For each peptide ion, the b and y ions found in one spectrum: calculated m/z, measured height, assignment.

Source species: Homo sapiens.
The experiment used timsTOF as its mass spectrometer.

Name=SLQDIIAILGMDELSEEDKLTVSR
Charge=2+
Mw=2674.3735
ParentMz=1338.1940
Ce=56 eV
#Mass,I(rel),label
329.182,0.849,b3
462.267,0.472,y4
557.293,0.481,b5
703.446,1.000,y6
818.473,0.377,y7
854.498,0.585,b8
967.582,0.858,b9
1399.714,0.292,b13

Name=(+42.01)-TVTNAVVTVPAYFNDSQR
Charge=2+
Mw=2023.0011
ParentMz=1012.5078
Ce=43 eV
#Mass,I(rel),label
344.182,0.221,b3
458.225,0.735,b4
505.237,0.497,y4
529.262,1.000,b5
619.279,0.381,y5
628.330,0.718,b6
727.398,0.630,b7
766.348,0.221,y6
828.446,0.332,b8
927.515,0.149,b9
1000.448,0.232,y8
1097.501,0.431,y9
1196.569,0.182,y10
1297.617,0.182,y11
1396.686,0.547,y12
1495.754,0.542,y13

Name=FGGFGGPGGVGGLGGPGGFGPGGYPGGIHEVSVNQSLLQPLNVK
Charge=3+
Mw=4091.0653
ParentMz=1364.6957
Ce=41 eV
#Mass,I(rel),label
523.230,0.626,b6
570.343,0.589,y10(2+)
570.361,1.000,y5
1011.620,0.803,y9
1060.521,0.449,b13
1065.089,0.729,y20(2+)
1174.564,0.645,b15
1253.721,0.252,y11
1370.649,0.383,b32(2+)

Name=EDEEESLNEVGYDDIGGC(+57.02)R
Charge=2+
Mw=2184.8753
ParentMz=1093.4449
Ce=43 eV
#Mass,I(rel),label
374.119,0.498,b3
392.171,0.361,y3
449.193,1.000,y4
503.162,0.234,b4
562.277,0.410,y5
632.205,0.357,b5
677.304,0.546,y6
719.237,0.220,b6
792.331,0.458,y7
832.321,0.242,b7
946.364,0.322,b8
955.394,0.388,y8
1012.415,0.489,y9
1075.406,0.264,b9
1111.484,0.555,y10
1174.475,0.498,b10
1240.526,0.304,y11
1354.569,0.463,y12
1394.559,0.405,b12
1554.685,0.123,y14

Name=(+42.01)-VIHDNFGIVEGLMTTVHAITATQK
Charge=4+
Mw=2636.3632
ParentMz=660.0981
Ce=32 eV
#Mass,I(rel),label
435.246,0.329,y8(2+)
469.740,0.248,b8(2+)
535.304,0.500,y10(2+)
548.304,0.571,y5
585.828,0.433,y11(2+)
621.299,0.229,b5
651.348,0.495,y12(2+)
661.388,0.386,y6
707.890,0.505,y13(2+)
732.425,0.419,y7
734.369,0.310,b13(2+)
736.401,0.738,y14(2+)
768.367,0.586,b6
800.922,0.329,y15(2+)
825.389,0.314,b7
850.456,1.000,y16(2+)
869.484,0.305,y8
935.509,0.267,y18(2+)
938.473,0.609,b8
968.552,0.257,y9
1009.043,0.348,y19(2+)
1037.542,0.400,b9
1069.600,0.186,y10